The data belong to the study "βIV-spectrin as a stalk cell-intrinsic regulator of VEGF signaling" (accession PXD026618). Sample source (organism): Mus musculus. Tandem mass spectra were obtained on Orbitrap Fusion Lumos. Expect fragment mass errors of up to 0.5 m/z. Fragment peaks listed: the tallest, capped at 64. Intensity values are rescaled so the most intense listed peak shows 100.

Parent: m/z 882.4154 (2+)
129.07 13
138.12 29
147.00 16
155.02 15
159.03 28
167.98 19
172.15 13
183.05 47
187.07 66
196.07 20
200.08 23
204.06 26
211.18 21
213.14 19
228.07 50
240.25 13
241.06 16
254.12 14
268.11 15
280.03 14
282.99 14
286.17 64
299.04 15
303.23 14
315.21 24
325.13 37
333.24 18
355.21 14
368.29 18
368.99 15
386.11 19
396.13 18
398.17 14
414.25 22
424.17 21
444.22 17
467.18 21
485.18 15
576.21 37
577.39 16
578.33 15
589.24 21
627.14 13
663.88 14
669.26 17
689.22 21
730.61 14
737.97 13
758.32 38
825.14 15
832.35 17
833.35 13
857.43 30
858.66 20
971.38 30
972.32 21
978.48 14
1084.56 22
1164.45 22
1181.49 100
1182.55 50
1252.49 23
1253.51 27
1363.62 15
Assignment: DAVQAPLNVS[+79.9663]LNEEGK (confidence 0.99)
Modified residues: phosphorylation on S10
Molecular formula: C71H119N20O30P
Calculated mass: 1762.8139 Da
Cleavages seen: 11 of 15
Neutral mass: 1762.816 Da
Peak labels: y1 +K 147.00; y2 +G 204.06; y3 +E 333.24; y5 +NE 576.21; y6 +L 689.22; y10 1182.55; y15^2+ 825.14; b2 +DA 187.07; b3 +V 286.17; b4 +Q 414.25; b5 +A 485.18; y1-18 129.07; y3-18 315.21; y4-18 444.22; y7-98 758.32; y8-98 857.43; y9-98 971.38; y10-98 1084.56; y11-98 1181.49; b3-18 268.11; b4-18 396.13; b5-18 467.18; a2 159.03; a4 386.11; y5 M+1 577.39; y9-98 M+1 972.32